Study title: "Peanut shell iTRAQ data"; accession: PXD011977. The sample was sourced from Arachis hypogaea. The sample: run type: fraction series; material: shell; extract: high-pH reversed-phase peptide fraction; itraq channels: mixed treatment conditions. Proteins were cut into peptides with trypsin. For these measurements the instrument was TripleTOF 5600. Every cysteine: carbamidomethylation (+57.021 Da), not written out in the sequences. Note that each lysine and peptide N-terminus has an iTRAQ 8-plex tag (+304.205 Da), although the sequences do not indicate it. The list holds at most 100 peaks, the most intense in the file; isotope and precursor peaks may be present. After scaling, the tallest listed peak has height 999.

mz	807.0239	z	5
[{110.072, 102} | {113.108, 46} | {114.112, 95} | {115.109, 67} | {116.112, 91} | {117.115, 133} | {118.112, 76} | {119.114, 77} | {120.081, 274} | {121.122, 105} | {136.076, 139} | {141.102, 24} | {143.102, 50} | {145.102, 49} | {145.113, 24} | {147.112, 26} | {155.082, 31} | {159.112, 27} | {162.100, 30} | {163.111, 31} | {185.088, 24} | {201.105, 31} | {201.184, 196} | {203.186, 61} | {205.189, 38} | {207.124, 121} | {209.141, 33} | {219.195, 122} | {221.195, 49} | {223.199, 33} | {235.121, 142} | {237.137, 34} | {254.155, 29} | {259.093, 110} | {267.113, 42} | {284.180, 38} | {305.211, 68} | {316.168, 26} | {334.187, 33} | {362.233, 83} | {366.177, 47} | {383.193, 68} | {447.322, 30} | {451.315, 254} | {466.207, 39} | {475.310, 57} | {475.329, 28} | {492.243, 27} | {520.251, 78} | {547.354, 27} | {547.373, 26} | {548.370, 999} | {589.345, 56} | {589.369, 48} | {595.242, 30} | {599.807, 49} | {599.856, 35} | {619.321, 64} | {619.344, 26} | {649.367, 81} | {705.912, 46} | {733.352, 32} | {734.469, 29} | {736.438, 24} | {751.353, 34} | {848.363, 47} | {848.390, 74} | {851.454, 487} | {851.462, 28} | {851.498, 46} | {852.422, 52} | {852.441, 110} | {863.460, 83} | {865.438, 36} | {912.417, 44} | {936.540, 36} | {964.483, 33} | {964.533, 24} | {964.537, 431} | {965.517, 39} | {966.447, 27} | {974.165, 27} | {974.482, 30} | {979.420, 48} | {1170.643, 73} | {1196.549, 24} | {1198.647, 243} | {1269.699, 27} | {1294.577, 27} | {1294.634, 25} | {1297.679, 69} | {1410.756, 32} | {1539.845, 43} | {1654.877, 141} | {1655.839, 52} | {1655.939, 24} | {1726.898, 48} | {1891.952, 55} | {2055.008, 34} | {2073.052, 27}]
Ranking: {"GINFDLPHVIEDAPSYPGVEHVGGDMFVSVPK": 0.99}
PTMs: only the fixed ones; Calculated monoisotopic mass: 4030.0760 Da; Mass error: +1.8 ppm; Share of listed intensity explained: 59%; Backbone bonds with an ion: 17 of 31; Precursor neutral mass: 4030.083 Da; Order taken from the database: P7-H8, P14-Y16, P17-D25, M26-V28, S29-V30
Annotated peaks: 110.072 -> immonium H; 113.108 -> reporter ion; 114.112 -> reporter ion; 115.109 -> reporter ion; 116.112 -> reporter ion; 117.115 -> reporter ion; 118.112 -> reporter ion; 119.114 -> reporter ion; 121.122 -> reporter ion; 136.076 -> immonium Y; 155.082 -> internal PG; 305.211 -> whole tag; 334.187 -> internal PHV; 362.233 -> b1; 366.177 -> internal VEH; 383.193 -> internal PGVE; 447.322 -> a2; 451.315 -> y1; 475.310 -> b2; 520.251 -> internal PGVEH; 548.370 -> y2; 589.369 -> b3; 619.321 -> internal PGVEHV; 649.367 -> b9 2+; 705.912 -> b10 2+; 734.469 -> y4; 736.438 -> b4; 851.454 -> b5; 863.460 -> b13 2+; 936.540 -> a6; 964.537 -> b6; 974.165 -> b25 3+; 1198.647 -> b8; 1539.845 -> b11; 1654.877 -> b12; 1891.952 -> b15-H2O; 2073.052 -> b16